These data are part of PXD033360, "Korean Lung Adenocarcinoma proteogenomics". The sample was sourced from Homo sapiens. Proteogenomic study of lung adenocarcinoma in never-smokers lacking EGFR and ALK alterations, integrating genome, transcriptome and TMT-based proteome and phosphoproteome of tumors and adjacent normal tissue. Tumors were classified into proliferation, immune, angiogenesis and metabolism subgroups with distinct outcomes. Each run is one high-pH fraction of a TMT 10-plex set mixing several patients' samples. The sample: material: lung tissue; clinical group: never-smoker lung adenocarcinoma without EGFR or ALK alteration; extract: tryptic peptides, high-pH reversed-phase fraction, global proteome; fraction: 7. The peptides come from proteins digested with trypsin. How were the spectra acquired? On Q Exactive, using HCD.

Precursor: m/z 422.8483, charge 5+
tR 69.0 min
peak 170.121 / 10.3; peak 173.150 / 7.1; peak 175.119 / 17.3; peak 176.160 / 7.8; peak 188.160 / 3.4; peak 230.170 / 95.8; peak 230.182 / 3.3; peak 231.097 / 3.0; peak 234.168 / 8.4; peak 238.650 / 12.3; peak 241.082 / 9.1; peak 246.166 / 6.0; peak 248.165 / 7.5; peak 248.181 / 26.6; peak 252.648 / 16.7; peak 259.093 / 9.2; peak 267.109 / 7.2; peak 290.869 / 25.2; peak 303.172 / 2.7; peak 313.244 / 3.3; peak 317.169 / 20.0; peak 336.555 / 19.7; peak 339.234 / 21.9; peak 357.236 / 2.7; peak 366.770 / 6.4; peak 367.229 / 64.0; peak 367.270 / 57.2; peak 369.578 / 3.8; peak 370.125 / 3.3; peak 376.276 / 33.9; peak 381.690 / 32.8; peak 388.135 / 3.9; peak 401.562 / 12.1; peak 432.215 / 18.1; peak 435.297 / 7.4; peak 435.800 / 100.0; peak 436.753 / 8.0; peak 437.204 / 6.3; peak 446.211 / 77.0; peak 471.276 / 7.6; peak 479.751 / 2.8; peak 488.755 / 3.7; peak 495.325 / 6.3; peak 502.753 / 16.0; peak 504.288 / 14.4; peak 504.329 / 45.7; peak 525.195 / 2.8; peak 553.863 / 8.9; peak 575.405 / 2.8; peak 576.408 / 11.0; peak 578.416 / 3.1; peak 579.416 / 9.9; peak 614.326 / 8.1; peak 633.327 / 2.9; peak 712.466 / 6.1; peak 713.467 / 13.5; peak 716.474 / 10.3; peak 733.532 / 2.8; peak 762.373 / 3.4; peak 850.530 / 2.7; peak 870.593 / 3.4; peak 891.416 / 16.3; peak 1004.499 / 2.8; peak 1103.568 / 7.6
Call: [TMT6plex]-HHEEEIVHHK[TMT6plex]K[TMT6plex], probability 99%
Mods: a TMT 6/10/11-plex tag on the N-terminus, a TMT 6/10/11-plex tag on K10 and a TMT 6/10/11-plex tag on K11 | Precursor error: -0.0 ppm | Bond coverage: 10 of 10 | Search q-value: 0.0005 | Protein: ATPase inhibitor, mitochondrial (ATP5IF1, Q9UII2) | Protein positions: 73-83 | Order taken from the database: none
Fragment matches:
ion	m/z
intact tag	230.170
int. EE-CO	231.097
int. EE-H2O	241.082
b2++	252.648
int. EE	259.093
int. HE	267.109
y3+++	290.869
b3++	317.169
y4+++	336.555
a1	339.234
b1	367.229
y2++	367.270
y5+++	369.578
int. EEE-H2O	370.125
y1	376.276
b4++	381.690
int. EEE	388.135
y3++	435.800
b5-H2O++	437.204
b5++	446.211
int. HK[TMT6plex]	495.325
b6++	502.753
b2	504.288
y4++	504.329
int. HEEE	525.195
y5++	553.863
b3	633.327
y2	733.532
b4	762.373
y3	870.593
b5	891.416
b6	1004.499
b7	1103.568